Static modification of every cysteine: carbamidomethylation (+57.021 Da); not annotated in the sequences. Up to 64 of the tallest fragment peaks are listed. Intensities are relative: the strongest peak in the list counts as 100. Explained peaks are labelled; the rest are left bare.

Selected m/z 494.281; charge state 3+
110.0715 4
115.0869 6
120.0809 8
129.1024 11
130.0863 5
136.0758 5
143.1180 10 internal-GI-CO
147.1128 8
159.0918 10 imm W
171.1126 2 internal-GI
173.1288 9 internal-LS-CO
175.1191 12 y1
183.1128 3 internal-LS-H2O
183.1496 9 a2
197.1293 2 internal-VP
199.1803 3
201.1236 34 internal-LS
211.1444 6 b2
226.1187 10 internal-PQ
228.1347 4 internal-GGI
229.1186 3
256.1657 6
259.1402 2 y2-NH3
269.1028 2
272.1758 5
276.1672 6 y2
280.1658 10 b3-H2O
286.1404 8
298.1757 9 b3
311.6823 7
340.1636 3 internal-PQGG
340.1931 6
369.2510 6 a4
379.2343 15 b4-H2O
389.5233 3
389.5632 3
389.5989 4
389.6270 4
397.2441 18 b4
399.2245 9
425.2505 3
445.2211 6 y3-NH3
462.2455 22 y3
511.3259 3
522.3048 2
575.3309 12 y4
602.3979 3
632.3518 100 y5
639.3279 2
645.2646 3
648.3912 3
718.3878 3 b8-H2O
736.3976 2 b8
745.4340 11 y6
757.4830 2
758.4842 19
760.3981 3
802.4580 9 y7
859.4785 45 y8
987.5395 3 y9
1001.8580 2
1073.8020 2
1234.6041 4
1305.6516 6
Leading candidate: PLSVPQGGIGLWTR (99%)
Formula: C68H109N19O18; Calculated mass: 1479.8198 Da; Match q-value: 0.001; Protein: Knotted carbamoyltransferase YgeW (ygeW, A0A0B7GWW4); Order not fixed by the main ion series: P1-L2

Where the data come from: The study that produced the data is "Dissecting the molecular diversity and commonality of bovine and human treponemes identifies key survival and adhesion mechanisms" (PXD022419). The sample: organism: Treponema phagedenis; material: cell pellet. The enzyme used for digestion was trypsin. Acquired on Q Exactive.